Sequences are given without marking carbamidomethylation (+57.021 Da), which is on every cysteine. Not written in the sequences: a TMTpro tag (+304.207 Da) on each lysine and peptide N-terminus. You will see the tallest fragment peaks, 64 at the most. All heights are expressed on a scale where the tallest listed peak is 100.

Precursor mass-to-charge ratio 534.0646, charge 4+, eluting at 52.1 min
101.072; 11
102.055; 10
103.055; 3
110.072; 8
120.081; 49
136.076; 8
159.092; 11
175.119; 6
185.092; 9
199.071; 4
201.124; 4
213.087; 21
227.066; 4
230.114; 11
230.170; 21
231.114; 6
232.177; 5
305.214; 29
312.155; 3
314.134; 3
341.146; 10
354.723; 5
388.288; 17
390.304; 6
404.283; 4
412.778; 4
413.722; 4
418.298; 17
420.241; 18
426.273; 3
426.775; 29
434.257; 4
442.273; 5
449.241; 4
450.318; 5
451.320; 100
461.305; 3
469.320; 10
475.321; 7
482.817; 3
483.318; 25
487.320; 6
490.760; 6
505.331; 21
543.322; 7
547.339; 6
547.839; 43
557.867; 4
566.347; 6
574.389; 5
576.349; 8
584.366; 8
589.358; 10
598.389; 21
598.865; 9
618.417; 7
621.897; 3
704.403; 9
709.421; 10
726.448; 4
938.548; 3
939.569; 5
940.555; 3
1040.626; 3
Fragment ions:
451.320,y1 +K
598.389,y2 +F
726.448,y3 +Q
420.241,b1 +D
426.775,b2²⁺ +K
483.318,b3²⁺ +I
547.839,b4²⁺ +E
704.403,b7²⁺ +TPD
709.421,y3-NH3
589.358,b5-H2O²⁺
185.092,internal PD-CO
213.087,internal PD
314.134,internal TPD
341.146,internal PDQ
101.072,immonium Q
102.055,immonium E
120.081,immonium F
305.214,cleaved tag
First choice: DKIETPDQFK (prob. 0.99)
Formula: C78[13C]21H160N16[15N]6O28; Theoretical neutral mass: 2132.2299 Da; Precursor error: -0.3 ppm; Explained intensity: 58%; Neutral mass: 2132.229 Da; Order not shown by the fragments: T5-D7

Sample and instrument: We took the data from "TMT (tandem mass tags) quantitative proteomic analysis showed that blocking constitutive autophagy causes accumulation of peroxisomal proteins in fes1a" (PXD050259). Organism: Arabidopsis thaliana. The study asks how autophagy contributes to acquired thermotolerance in Arabidopsis lacking the HSP70 co-chaperone FES1a. atg7 and atg7 fes1a seedlings were heat-acclimated, exposed to lethal heat stress and allowed to recover for 24 h, with unstressed seedlings as controls, in three biological replicates. Proteomes were compared by TMT quantitative proteomics. Experimental condition: material: seedlings; medium: MS solid medium. Digestion protease: trypsin. Mass spectrometer Q Exactive HF, fragmentation HCD.